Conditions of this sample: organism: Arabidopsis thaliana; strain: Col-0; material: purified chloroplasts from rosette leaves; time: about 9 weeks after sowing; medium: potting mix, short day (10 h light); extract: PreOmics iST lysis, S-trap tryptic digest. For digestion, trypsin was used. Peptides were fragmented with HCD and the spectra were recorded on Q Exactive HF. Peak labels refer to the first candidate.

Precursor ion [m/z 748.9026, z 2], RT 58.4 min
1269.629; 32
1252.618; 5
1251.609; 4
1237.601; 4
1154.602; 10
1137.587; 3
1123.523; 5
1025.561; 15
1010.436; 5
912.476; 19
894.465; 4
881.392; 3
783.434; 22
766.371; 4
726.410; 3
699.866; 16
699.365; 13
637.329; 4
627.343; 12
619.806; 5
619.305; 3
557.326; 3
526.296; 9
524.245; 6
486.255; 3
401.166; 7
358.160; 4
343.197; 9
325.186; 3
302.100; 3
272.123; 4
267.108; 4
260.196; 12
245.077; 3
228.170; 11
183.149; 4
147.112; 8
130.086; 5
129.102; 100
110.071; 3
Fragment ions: 147.112 = y(1) +K, 260.196 = y(2) +L, 526.296 = y(4) +HE, 627.343 = y(5) +T, 726.410 = y(6) +V, 783.434 = y(7) +G, 912.476 = y(8) +E, 1025.561 = y(9) +L, 1154.602 = y(10) +E, 1269.629 = y(11) +D, 699.365 = y(12) 2+ +K, 228.170 = b(2) +VK, 343.197 = b(3) +D, 486.255 = b(9) 2+, 1237.601 = b(11) +HE, 619.305 = b(11) 2+, 129.102 = y(1)-H2O, 130.086 = y(1)-NH3, 894.465 = y(8)-H2O, 1251.609 = y(11)-H2O, 325.186 = b(3)-H2O, 245.077 = int. DE, 267.108 = int. HE, 358.160 = int. DEL, 110.071 = imm H, 699.866 = y(12) 2+ isotope, 1252.618 = y(11)-H2O isotope
Peptide call: VKDELEGVTHELK
Confidence in the match: 0.99
Other candidates: none in contention
Modified residues: none
Formula: C65H109N17O23
Calculated monoisotopic mass: 1495.7882 Da
Precursor mass error: +1.6 ppm
Explained intensity: 85%
Bonds covered: 11 of 12
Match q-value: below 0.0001
Observed mass: 1495.791 Da
Order not shown by the fragments: H10-E11